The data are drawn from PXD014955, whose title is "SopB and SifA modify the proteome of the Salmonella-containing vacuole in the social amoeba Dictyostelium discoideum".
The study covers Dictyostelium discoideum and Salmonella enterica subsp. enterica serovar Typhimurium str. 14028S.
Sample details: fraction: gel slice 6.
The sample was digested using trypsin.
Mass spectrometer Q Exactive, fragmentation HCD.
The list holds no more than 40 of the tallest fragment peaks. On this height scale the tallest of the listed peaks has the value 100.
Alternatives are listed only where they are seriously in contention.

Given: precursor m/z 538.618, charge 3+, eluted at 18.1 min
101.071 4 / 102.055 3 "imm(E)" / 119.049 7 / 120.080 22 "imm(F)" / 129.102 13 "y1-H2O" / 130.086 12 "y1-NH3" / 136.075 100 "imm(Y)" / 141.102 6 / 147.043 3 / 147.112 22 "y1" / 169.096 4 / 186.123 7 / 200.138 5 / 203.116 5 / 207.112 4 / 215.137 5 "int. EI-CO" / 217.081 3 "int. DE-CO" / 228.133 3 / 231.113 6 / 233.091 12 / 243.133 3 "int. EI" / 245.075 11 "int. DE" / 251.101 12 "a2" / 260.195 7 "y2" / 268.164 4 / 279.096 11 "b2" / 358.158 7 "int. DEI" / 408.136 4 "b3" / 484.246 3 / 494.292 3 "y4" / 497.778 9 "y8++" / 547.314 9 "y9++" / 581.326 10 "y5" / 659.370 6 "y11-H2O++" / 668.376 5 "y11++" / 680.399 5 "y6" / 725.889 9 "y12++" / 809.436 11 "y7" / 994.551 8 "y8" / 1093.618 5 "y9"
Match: YDEIVK(cam)EVSSFIK
Certainty: 0.85
Alternative assignments: YDEIVKE(cam)VSSFIK [0.05]
Positional isomers that this scan does not fully resolve.
Mods: carbamidomethylation on K6
Chemical formula: C74H116N16O24
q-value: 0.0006
Precursor neutral mass: 1612.832 Da
Residues the ladder does not order: S10-F11